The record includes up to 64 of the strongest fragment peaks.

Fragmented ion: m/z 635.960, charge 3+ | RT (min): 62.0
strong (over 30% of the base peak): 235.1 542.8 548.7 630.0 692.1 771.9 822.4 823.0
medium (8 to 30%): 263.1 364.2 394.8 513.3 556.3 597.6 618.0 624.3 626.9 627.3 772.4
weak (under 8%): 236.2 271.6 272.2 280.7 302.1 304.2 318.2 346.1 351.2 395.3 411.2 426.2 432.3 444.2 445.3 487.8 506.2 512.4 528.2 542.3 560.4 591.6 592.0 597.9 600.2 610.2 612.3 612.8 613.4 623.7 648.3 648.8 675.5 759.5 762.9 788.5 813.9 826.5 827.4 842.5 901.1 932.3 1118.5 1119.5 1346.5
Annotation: y2 +ER at 304.2, y3 +K at 432.3, y4²⁺ +Q at 280.7, y5 +D at 675.5, y6 +L at 788.5, y6²⁺ at 394.8, y8²⁺ +AD at 487.8, y9²⁺ +H at 556.3, y10²⁺ +I at 612.8, y11²⁺ +A at 648.3, y12²⁺ +S at 692.1, y13²⁺ +C[Carbamidomethyl] at 771.9, y14²⁺ +T at 822.4, y14³⁺ at 548.7, y15³⁺ +F at 597.6, b2 +DF at 263.1, b3 +T at 364.2, b8 at 932.3, b10 +AD at 1118.5, b12 +LD at 1346.5, y4-H2O at 542.3, b3-H2O at 346.1, b4-H2O at 506.2, a2 at 235.1, precursor-H2O³⁺ at 630.0, b10 iso1 at 1119.5
Peptide call: DFTC[Carbamidomethyl]SAIHADLDQKER
Reliability: near certain, 99%
PTMs: carbamidomethylation on C4 | Formula: C79H124N24O29S | Calculated mass: 1904.8687 Da | Backbone bonds with an ion: 13 of 15 | Protein's organism: Prymnesium parvum | Observed mass: 1904.858 Da

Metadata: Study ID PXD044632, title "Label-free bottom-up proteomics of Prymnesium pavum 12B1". Sample origin: Prymnesium parvum. Experimental condition: strain: 12B1; material: lyophilized cell pellet; extract: tryptic peptides (urea/SDS lysate). Protease for the digest: trypsin. Which instrument and fragmentation? Orbitrap Fusion and CID. Expect fragment mass errors of up to 0.5 m/z.